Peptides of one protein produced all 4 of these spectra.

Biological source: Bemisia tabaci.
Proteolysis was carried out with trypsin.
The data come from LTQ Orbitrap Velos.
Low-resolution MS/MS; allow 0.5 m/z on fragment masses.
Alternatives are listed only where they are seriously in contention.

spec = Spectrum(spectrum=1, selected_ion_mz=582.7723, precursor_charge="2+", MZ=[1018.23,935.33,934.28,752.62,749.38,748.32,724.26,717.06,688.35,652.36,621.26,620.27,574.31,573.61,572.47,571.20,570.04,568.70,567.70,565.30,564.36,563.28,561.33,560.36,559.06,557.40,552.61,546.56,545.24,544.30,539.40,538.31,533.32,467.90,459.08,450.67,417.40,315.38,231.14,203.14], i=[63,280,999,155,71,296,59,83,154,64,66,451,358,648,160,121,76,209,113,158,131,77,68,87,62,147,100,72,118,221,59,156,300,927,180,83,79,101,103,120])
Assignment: VMWQSEQEK (0.99)
Assigned peaks:
y7+: 934.28
y7++: 467.90
prec-H2O++: 573.61
y5+: 620.27
y4+: 533.32
y6+: 748.32
y7+ 13C: 935.33
a2+: 203.14
b4+: 545.24
b2+: 231.14
y6+ 13C: 749.38
y5+ 13C: 621.26

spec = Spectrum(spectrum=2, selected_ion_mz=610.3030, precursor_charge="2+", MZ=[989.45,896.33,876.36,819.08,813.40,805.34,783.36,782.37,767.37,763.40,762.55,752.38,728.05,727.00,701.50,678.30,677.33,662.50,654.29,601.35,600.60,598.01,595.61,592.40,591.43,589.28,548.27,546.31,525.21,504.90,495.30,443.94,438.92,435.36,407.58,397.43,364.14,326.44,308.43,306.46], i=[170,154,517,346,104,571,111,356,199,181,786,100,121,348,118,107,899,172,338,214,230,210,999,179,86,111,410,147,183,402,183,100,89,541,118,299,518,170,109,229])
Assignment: ETIAQELEMR (0.99)
Assigned peaks:
y5+: 677.33
y6+: 805.34
y3+: 435.36
y7+: 876.36
y4+: 548.27
b6-H2O+: 654.29
b7-H2O+: 767.37
b5-H2O+: 525.21
y8++: 495.30
y8+: 989.45
b8-H2O+: 896.33
y5+ 13C: 678.30
y7++: 438.92

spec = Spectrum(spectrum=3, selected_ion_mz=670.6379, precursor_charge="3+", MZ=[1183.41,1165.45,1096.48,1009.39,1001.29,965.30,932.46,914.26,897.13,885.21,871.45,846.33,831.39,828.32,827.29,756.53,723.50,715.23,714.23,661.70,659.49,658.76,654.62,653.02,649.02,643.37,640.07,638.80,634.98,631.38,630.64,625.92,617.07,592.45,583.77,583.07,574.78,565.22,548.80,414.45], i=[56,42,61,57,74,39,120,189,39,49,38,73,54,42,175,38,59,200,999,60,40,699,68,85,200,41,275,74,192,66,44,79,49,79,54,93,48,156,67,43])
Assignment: LKVDQFDYSSIC[Methylthio]SEMAK (0.99)
Assigned peaks:
y6+ or y12++: 714.23
y11++ or b11-H2O++: 640.07
b11++: 649.02
y8+: 914.26
y7+: 827.29
y5+: 565.22
b16++: 932.46
y10++ or b10-H2O++: 583.07
y9+: 1001.29
b7+: 846.33
b9++: 548.80
b9+: 1096.48
b8+: 1009.39
b10+: 1183.41
b14++: 831.39
b10-H2O+: 1165.45

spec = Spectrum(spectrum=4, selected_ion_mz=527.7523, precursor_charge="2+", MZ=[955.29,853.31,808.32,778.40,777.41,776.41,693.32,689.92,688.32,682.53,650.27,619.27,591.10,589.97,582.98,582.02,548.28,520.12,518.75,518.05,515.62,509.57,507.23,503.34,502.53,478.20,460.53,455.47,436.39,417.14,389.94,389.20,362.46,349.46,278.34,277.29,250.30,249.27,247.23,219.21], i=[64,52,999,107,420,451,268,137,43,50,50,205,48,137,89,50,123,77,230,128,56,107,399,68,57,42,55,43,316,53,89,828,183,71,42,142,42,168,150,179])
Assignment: VFDWASSSR (0.99)
Assigned peaks:
y7+: 808.32
y5+: 507.23
y4+: 436.39
y6+: 693.32
prec-H2O++: 518.75
b5+: 619.27
b3+: 362.46
a2+: 219.21
b2+: 247.23
b4+: 548.28
y8+: 955.29
b6-H2O+: 688.32
y8++: 478.20

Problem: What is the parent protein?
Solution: AAA+ ATPase domain-containing protein (BEMITA_LOCUS1463, A0A9P0A154).

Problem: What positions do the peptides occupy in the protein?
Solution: ETIAQELEMR (174-183), VFDWASSSR (397-405), LKVDQFDYSSICSEMAK (506-522), VMWQSEQEK (571-579).

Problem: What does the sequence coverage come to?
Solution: Of 600 residues, they cover 45 (8%).